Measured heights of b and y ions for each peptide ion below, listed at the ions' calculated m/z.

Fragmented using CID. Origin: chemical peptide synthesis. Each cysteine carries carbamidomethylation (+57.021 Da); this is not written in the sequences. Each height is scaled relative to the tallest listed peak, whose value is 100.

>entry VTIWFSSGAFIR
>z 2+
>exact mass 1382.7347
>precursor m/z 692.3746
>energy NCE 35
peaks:
[201.123,2] "b2"
[288.203,13] "y2"
[314.207,3] "b3"
[369.201,2] "y7++"
[435.271,30] "y3"
[442.735,3] "y8++"
[500.287,24] "b4"
[506.309,15] "y4"
[535.775,9] "y9++"
[563.330,45] "y5"
[592.317,58] "y10++"
[642.840,15] "y11++"
[647.355,38] "b5"
[650.362,48] "y6"
[734.387,11] "b6"
[737.394,98] "y7"
[821.419,9] "b7"
[878.441,8] "b8"
[884.462,100] "y8"
[949.478,15] "b9"
[1070.542,78] "y9"
[1096.546,12] "b10"
[1183.626,14] "y10"
[1209.630,16] "b11"
END

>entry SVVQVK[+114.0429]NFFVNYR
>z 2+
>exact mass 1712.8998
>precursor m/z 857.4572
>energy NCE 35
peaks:
[286.176,3] "b3"
[338.182,14] "y2"
[378.224,2] "b6++"
[414.235,6] "b4"
[435.246,6] "b7++"
[452.225,62] "y3"
[508.780,4] "b8++"
[513.303,17] "b5"
[551.294,52] "y4"
[582.314,3] "b9++"
[601.309,7] "y8++"
[650.844,19] "y9++"
[698.362,74] "y5"
[714.873,22] "y10++"
[755.441,18] "b6"
[764.407,100] "y11++"
[770.401,25] "b12++"
[813.941,18] "y12++"
[845.430,38] "y6"
[869.484,5] "b7"
[959.473,63] "y7"
[1016.552,16] "b8"
[1163.621,20] "b9"
[1201.611,78] "y8"
[1262.689,38] "b10"
[1300.680,34] "y9"
[1376.732,9] "b11"
[1428.738,11] "y10"
[1539.795,10] "b12"
END

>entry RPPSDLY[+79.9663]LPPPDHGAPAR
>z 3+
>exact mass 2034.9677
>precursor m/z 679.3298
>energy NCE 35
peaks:
[246.156,1] "y2"
[254.161,11] "b2"
[277.140,1] "b5++"
[304.667,7] "y6++"
[333.682,4] "b6++"
[343.209,4] "y3"
[351.214,1] "b3"
[362.180,2] "y7++"
[410.707,9] "y8++"
[414.246,4] "y4"
[438.246,3] "b4"
[455.197,12] "b7++"
[459.233,37] "y9++"
[471.267,13] "y5"
[507.759,100] "y10++"
[511.739,16] "b8++"
[553.273,13] "b5"
[560.265,13] "b9++"
[564.301,11] "y11++"
[608.326,22] "y6"
[608.792,10] "b10++"
[657.318,22] "b11++"
[666.357,37] "b6"
[714.832,1] "b12++"
[723.353,6] "y7"
[742.358,9] "y13++"
[783.361,5] "b13++"
[799.872,2] "y14++"
[811.872,6] "b14++"
[820.406,27] "y8"
[843.388,7] "y15++"
[847.390,10] "b15++"
[891.914,21] "y16++"
[909.387,21] "b7"
[917.459,37] "y9"
[931.435,15] "b17++"
[940.441,9] "y17++"
[1014.512,22] "y10"
[1022.471,57] "b8"
[1119.523,4] "b9"
[1127.596,2] "y11"
[1428.656,3] "b12"
END

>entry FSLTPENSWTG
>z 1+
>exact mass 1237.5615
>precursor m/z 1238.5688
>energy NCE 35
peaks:
[449.239,1] "b4"
[546.292,2] "b5"
[675.335,3] "b6"
[693.284,1] "y6"
[789.378,7] "b7"
[790.337,100] "y7"
[876.410,8] "b8"
[891.384,21] "y8"
[1004.468,7] "y9"
[1062.489,19] "b9"
[1091.500,2] "y10"
[1163.537,16] "b10"
END